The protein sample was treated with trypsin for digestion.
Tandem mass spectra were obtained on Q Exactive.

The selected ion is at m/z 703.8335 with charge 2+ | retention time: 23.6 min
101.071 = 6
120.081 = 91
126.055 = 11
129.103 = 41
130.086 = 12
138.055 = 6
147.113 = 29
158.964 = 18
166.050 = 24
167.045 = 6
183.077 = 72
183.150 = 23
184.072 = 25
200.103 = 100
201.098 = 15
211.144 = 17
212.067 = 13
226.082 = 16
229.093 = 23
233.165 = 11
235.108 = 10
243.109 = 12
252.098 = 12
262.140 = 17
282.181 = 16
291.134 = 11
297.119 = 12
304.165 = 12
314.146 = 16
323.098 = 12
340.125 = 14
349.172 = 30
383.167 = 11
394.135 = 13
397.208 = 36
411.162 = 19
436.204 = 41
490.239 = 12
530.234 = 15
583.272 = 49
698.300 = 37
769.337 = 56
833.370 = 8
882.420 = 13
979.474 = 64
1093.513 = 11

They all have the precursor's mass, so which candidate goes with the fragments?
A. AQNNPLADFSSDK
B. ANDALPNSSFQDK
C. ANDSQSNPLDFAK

Option: A; peptide: AQNNPLADFSSDK. Totals of matched b and y ions: 13 for A, 2 for B and 1 for C.

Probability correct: 99%
Labelled peaks: 147.11 -> y1 +K; 262.14 -> y2 +D; 349.17 -> y3 +S; 436.20 -> y4 +S; 583.27 -> y5 +F; 698.30 -> y6 +D; 769.34 -> y7 +A; 882.42 -> y8 +L; 979.47 -> y9 +P; 490.24 -> y9^2; 1093.51 -> y10 +N; 200.10 -> b2 +AQ; 314.15 -> b3 +N; 129.10 -> y1-H2O; 130.09 -> y1-NH3; 183.08 -> b2-NH3; 297.12 -> b3-NH3; 411.16 -> b4-NH3; 183.15 -> int PL-CO; 201.10 -> int NN-CO; 211.14 -> int PL; 229.09 -> int NN; 235.11 -> int FS; 243.11 -> int QN; 282.18 -> int PLA; 397.21 -> int PLAD; 101.07 -> Q immonium; 120.08 -> F immonium